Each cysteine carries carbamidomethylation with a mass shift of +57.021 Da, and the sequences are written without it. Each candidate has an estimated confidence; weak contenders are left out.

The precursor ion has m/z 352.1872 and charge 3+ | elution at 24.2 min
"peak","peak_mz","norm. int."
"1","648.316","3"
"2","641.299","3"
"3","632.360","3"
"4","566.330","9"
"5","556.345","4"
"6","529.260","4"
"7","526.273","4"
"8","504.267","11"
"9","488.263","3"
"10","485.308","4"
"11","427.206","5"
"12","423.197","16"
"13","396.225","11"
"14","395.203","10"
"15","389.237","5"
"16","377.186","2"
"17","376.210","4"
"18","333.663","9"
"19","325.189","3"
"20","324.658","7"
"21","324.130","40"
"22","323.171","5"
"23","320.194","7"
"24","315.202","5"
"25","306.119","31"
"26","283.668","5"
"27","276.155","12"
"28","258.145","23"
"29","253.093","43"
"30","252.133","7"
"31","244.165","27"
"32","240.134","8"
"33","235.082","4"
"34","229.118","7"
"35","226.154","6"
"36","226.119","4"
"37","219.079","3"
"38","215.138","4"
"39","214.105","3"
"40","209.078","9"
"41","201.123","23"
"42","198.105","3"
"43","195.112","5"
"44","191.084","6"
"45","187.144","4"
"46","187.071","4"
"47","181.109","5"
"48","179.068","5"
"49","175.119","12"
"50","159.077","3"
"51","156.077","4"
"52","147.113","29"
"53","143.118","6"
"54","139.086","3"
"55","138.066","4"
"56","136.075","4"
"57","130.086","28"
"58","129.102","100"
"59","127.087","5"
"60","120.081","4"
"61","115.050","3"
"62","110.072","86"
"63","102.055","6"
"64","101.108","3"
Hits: {"HDAVKDIEK": "90%"}
Modifications: none
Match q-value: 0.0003
Precursor neutral mass: 1053.540 Da
Residues the ladder does not order: H1-D2
Annotation: imm(K) at 101.108 | imm(E) at 102.055 | imm(H) at 110.072 | y1-H2O at 129.102 | y1-NH3 at 130.086 | y1 at 147.113 | internal-DA-CO at 159.077 | internal-DA at 187.071 | internal-DI-CO at 201.123 | internal-DI at 229.118 | b2-H2O at 235.082 | b2 at 253.093 | y2-H2O at 258.145 | y2 at 276.155 | b3-H2O at 306.119 | b3 at 324.130 | b6-H2O++ at 324.658 | b6++ at 333.663 | y3 at 389.237 | a4 at 395.203 | b4 at 423.197 | y4 at 504.267 | y5 at 632.360

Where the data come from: Biological source: Arabidopsis thaliana. The sample: genotype: FER-GFP transgenic; treatment: FER-GFP pull-down. The protease here was trypsin. Acquisition: HCD on Q Exactive Plus.